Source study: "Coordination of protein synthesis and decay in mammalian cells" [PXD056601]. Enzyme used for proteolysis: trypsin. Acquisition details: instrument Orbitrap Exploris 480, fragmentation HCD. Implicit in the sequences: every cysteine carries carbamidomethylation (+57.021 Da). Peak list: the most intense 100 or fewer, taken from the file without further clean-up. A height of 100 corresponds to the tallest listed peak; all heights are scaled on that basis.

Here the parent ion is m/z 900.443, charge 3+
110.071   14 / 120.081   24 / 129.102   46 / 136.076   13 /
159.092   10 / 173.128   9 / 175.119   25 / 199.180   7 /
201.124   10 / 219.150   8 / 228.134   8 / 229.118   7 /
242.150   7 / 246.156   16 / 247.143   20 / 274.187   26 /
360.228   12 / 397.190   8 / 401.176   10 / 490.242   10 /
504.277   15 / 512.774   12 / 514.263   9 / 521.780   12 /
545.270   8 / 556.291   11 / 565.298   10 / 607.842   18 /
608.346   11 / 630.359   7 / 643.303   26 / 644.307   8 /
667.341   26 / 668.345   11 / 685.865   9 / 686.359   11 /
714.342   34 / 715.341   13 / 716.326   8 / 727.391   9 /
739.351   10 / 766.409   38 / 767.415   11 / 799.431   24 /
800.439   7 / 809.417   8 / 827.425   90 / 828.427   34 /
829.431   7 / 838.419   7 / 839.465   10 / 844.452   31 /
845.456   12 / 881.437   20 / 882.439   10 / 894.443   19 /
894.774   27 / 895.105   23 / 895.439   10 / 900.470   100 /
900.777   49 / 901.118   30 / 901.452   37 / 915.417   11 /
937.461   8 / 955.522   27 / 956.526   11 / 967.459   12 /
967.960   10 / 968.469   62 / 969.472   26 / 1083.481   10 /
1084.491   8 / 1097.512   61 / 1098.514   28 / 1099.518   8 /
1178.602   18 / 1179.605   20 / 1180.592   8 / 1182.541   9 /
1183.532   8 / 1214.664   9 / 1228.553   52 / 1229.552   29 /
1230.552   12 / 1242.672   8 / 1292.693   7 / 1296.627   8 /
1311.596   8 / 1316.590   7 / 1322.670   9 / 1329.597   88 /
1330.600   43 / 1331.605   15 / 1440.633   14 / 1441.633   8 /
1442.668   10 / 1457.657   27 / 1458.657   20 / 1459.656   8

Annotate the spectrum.
175.119 (y1 +R), 274.187 (y2 +V), 504.277 (y4 +TE), 667.341 (y5 +Y), 766.409 (y6 +V), 881.437 (y7 +D), 968.469 (y8 +S), 1097.512 (y9 +E), 1228.553 (y10 +M), 1329.597 (y11 +T), 1457.657 (y12 +Q), 401.176 (b3 +ERD), 514.263 (b4 +I), 643.303 (b5 +E), 714.342 (b6 +A), 827.425 (b7 +L), 955.522 (b8 +K), 521.780 (b9^2 +S), 565.298 (b10^2 +S), 1242.672 (b11 +L), 685.865 (b12^2 +Q), 967.459 (b17^2), 1311.596 (y11-H2O), 1440.633 (y12-NH3), 809.417 (b7-H2O), 512.774 (b9-H2O^2), 556.291 (b10-H2O^2), 727.391 (b13-H2O^2), 799.431 (a7), 894.443 (parent-H2O^3), 173.128 (internal-SL-CO), 201.124 (internal-SL), 229.118 (internal-DI), 242.150 (internal-LQ), 136.076 (imm(Y)), 644.307 (b5 iso1), 668.345 (y5 iso1), 715.341 (b6 iso1), 767.415 (y6 iso1), 800.439 (a7 iso1), 828.427 (b7 iso1), 829.431 (b7 iso2), 882.439 (y7 iso1), 894.774 (parent-H2O^3 iso1), 895.105 (parent-H2O^3 iso2), 895.439 (parent-H2O^3 iso3), 956.526 (b8 iso1), 967.960 (b17^2 iso1), 969.472 (y8 iso1), 1098.514 (y9 iso1), 1099.518 (y9 iso2), 1330.600 (y11 iso1), 1331.605 (y11 iso2), 1441.633 (y12-NH3 iso1), 1458.657 (y12 iso1), 1459.656 (y12 iso2)

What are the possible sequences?
1. ERDIEALKSSLQTMESDVYTEVR 99%
Probably mixed in: FLSEHPGGEEVLLEQAGADATESFEDVGHSPDAR (4+, m/z 899.91): 246.156 (y2), 545.270 (y5), 739.351 (y7), 838.419 (y8), 1083.481 (b10), 1182.541 (b11), 1229.552 (y11), 1316.590 (y12)